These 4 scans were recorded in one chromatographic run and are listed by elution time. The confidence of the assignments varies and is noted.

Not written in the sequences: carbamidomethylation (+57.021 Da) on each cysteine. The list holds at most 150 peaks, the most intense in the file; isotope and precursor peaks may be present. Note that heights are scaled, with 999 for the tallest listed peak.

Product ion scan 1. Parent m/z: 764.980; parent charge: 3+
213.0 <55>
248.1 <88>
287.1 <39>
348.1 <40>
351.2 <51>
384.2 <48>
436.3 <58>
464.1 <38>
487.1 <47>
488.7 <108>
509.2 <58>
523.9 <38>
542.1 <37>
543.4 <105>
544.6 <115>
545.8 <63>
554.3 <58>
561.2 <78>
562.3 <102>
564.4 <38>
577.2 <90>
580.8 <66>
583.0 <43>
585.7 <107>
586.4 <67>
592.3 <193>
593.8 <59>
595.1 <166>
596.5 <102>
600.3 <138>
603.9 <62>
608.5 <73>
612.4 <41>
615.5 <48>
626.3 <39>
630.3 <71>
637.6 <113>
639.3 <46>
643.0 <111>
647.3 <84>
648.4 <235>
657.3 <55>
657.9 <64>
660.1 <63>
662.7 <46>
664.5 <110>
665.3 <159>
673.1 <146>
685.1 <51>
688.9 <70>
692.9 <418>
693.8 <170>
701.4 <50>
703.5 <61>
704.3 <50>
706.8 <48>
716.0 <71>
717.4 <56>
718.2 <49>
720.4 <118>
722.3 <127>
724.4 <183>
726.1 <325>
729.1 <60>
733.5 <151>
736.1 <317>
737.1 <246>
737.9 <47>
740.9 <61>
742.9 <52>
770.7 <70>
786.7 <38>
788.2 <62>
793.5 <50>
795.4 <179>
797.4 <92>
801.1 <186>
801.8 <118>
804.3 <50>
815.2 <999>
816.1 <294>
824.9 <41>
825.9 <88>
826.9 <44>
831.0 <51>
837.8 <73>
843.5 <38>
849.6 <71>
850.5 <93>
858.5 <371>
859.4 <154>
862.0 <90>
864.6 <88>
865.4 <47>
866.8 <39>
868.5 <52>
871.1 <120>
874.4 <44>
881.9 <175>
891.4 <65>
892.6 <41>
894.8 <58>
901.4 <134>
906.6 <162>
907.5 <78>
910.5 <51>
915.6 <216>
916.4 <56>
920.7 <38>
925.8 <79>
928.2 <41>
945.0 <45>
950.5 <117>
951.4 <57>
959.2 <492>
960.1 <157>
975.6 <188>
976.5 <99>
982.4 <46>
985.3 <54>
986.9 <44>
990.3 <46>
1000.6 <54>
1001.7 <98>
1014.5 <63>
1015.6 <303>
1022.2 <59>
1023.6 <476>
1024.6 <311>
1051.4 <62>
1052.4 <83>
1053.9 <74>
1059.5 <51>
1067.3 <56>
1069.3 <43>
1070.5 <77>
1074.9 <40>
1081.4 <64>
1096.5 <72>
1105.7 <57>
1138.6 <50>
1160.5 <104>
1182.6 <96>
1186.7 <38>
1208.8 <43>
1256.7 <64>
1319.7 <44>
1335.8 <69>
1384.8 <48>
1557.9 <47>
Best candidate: no confident match

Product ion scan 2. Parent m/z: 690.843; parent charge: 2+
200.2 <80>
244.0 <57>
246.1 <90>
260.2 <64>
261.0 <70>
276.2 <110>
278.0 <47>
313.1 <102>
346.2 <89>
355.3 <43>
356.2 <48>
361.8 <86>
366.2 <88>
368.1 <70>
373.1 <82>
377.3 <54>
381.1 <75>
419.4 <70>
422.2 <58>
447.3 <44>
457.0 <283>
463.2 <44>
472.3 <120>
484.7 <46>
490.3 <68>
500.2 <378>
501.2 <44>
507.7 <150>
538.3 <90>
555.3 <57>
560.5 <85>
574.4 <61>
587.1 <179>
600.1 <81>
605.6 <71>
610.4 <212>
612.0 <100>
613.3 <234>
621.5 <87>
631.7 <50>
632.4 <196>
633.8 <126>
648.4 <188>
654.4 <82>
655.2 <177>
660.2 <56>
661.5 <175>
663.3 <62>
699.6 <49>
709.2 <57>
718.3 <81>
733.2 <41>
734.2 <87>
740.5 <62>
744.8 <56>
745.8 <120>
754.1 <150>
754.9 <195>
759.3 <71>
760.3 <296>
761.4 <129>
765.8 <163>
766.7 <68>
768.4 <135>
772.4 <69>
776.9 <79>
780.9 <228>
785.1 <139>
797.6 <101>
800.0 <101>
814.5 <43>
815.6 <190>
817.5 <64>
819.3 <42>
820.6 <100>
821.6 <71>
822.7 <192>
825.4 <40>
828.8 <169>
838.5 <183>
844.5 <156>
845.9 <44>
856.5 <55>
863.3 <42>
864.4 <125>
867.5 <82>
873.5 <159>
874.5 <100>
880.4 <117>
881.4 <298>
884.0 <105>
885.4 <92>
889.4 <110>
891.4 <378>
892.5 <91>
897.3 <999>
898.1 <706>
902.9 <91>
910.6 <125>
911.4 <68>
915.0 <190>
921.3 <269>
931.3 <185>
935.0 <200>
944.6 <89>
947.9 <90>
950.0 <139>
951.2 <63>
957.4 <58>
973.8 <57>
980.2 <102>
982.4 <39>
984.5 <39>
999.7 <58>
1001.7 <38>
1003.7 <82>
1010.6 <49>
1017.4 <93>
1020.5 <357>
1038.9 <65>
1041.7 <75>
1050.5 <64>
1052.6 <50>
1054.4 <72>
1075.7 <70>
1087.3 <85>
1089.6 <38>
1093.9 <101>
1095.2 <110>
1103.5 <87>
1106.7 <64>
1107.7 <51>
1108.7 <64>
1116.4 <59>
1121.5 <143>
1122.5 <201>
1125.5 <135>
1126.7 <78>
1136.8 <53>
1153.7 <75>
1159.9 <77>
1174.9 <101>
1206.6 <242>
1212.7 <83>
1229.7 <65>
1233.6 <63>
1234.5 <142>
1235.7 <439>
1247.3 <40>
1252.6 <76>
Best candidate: (fo)-AREDIFMETLK (fair)
Peak annotations: 891.4 (b7), 500.2 (b4), 1020.5 (b8), 881.4 (y7), 760.3 (b6), 613.3 (b5), 1121.5 (b9), 1234.5 (b10), 1125.5 (y9), 768.4 (y6), 761.4 (b6 iso1), 864.4 (y7-NH3), 472.3 (y4-H2O or a4), 892.5 (b7 iso1), 1103.5 (b9-H2O), 1126.7 (y9 iso1), 368.1 (b3-NH3), 490.3 (y4), 260.2 (y2), 501.2 (b4 iso1)

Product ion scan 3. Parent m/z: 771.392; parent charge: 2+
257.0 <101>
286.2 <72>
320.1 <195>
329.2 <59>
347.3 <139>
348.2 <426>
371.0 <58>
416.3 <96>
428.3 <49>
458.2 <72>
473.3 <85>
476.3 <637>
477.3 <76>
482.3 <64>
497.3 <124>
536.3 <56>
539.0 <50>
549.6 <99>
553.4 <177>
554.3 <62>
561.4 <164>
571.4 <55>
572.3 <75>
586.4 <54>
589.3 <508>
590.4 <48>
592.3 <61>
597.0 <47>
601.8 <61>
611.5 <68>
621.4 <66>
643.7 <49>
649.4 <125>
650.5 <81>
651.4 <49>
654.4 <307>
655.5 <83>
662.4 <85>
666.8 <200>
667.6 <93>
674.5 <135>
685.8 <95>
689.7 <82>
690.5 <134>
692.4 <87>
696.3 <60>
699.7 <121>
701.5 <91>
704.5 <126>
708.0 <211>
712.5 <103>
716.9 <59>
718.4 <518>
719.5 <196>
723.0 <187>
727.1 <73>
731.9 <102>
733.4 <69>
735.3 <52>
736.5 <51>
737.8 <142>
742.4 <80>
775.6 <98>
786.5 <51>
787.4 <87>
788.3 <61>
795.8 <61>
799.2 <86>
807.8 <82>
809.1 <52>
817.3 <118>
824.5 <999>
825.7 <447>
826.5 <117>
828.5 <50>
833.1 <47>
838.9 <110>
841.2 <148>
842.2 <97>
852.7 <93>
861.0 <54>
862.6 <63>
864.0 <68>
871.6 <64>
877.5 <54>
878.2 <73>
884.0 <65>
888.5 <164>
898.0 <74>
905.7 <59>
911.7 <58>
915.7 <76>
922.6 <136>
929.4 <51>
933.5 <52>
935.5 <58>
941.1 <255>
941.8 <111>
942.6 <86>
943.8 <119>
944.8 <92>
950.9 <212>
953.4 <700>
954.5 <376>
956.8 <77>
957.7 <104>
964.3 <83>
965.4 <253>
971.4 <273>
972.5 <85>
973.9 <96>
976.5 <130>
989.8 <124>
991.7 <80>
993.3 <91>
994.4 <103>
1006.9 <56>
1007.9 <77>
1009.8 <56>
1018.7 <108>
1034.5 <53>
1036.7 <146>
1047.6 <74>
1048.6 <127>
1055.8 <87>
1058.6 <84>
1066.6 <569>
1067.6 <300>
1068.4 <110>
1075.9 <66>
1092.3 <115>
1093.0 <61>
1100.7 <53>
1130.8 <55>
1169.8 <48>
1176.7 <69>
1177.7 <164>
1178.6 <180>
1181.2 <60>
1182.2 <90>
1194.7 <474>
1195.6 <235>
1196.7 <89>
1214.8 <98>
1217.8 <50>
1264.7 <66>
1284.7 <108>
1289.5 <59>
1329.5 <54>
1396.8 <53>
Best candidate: unidentified

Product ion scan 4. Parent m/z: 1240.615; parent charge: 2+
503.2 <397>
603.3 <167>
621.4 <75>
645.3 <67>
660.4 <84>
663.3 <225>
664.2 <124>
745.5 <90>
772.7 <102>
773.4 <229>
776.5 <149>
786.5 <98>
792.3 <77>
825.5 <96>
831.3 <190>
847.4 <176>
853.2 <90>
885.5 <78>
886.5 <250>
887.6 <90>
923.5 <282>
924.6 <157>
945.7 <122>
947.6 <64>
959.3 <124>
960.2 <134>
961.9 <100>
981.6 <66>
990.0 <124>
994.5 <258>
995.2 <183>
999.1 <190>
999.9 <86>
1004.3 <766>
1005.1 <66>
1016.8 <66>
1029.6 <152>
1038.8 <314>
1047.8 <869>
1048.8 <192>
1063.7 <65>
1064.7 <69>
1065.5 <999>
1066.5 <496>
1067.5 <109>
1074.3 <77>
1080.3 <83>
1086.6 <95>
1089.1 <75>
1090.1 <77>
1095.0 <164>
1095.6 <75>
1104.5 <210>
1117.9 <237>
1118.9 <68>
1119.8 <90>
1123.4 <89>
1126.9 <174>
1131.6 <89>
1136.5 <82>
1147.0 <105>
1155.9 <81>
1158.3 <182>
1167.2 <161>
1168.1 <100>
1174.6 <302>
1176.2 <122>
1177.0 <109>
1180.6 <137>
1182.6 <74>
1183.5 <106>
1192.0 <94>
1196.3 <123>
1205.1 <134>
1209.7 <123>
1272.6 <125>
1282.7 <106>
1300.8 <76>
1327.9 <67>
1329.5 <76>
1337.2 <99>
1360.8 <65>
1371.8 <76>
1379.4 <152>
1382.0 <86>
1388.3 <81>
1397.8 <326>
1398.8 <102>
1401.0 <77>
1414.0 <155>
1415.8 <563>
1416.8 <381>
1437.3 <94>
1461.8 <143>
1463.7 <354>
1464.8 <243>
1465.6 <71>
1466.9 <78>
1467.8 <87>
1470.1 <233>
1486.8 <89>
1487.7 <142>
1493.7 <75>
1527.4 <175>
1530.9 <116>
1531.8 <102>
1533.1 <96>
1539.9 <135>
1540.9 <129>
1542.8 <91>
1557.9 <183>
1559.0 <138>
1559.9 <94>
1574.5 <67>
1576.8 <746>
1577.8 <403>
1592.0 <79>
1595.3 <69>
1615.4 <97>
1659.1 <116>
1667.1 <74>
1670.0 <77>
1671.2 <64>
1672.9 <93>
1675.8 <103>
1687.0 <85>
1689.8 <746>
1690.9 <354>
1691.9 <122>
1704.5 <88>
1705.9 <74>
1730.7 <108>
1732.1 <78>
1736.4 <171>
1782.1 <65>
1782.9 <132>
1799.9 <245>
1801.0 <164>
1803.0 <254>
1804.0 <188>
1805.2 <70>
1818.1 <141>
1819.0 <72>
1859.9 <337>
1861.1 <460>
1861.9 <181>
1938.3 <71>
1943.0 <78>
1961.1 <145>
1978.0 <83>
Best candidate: EVGTPHGIILD(-h2o)SVDAAFICPGSSR (fair); else EVGTPHGIILDS(-h2o)VDAAFICPGSSR (speculative)
Peak annotations, taking the likeliest candidate: 1065.5 (y10), 1047.8 (y20++), 1576.8 (y15), 1689.8 (y16), 1415.8 (b14), 1066.5 (y10 iso1), 1861.1 (y18 iso1), 1577.8 (y15 iso1), 503.2 (y5), 1416.8 (b14 iso1), 1463.7 (y14), 1690.9 (y16 iso1), 1859.9 (y18), 1397.8 (b14-H2O), 923.5 (y8), 994.5 (y9), 1803.0 (y17), 886.5 (b9-H2O), 1799.9 (b18-H2O), 1464.8 (y14 iso1), 773.4 (b8-H2O), 663.3 (y6), 999.1 (y19++), 1804.0 (y17 iso1), 1557.9 (b16), 603.3 (b6-H2O), 1801.0 (b18-H2O iso1), 924.6 (y8 iso1), 776.5 (y7), 1818.1 (b18), 1559.0 (b16 iso1), 1180.6 (y11), 1539.9 (b16-H2O), 1540.9 (b16-H2O iso1), 664.2 (y6 iso1), 1176.2 (y23++), 1282.7 (b13-H2O), 1398.8 (b14-H2O iso1), 1086.6 (a11), 887.6 (b9-H2O iso1), 1486.8 (b15), 660.4 (b7-H2O), 1978.0 (b19), 1300.8 (b13), 621.4 (b6), 1089.1 (y21-H2O++), 1819.0 (b18 iso1), 645.3 (y6-H2O)

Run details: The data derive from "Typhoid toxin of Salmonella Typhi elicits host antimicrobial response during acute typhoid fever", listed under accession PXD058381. This one is from Homo sapiens. Plasma immunodepleted of 14 abundant proteins (MARS-14), acetone precipitated, S-Trap trypsin digestion; nanoLC (125 min gradient, C18) on Orbitrap Elite, label-free quantification with MaxQuant. Sample details: material: blood plasma, immunodepleted of 14 abundant proteins. The peptides come from proteins digested with trypsin. Mass spectrometer LTQ Orbitrap Elite, fragmentation CID. Fragment m/z values are accurate only to about 0.5.